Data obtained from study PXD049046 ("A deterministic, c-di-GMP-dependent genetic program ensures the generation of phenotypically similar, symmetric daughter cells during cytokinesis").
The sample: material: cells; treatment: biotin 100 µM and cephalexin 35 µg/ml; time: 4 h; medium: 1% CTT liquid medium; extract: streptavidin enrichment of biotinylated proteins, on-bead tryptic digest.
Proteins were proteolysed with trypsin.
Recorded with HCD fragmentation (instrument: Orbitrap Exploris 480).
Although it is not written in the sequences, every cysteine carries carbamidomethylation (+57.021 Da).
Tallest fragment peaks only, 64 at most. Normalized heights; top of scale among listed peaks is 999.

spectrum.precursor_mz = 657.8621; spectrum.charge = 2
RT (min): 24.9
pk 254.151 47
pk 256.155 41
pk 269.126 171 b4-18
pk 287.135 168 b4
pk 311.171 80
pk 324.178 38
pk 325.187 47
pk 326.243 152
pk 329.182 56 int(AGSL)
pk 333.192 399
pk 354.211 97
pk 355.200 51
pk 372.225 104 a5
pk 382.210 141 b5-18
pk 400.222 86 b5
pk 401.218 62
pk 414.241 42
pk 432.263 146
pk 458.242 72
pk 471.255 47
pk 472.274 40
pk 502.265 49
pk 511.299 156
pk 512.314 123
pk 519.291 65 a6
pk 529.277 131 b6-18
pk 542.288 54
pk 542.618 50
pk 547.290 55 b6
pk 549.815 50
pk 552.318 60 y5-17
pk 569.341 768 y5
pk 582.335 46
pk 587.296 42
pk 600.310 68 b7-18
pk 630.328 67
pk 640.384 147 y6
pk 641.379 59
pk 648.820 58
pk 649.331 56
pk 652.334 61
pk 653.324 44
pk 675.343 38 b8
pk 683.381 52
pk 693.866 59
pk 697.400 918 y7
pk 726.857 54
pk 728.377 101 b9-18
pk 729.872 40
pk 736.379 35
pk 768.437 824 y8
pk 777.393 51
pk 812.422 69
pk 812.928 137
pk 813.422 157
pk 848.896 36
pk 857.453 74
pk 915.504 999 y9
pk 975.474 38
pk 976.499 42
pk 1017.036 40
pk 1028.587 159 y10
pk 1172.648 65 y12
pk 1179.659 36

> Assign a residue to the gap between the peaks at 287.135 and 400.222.
Peak-to-peak difference 113.087; matches leucine or isoleucine (L/I), residue mass 113.084.

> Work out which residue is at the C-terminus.
Arginine, R.

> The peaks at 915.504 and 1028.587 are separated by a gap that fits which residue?
Observed 113.083, residue mass 113.084, matched to leucine or isoleucine (L/I).

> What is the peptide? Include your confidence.
AAGSLFAGAPPSLR (confidence 99%)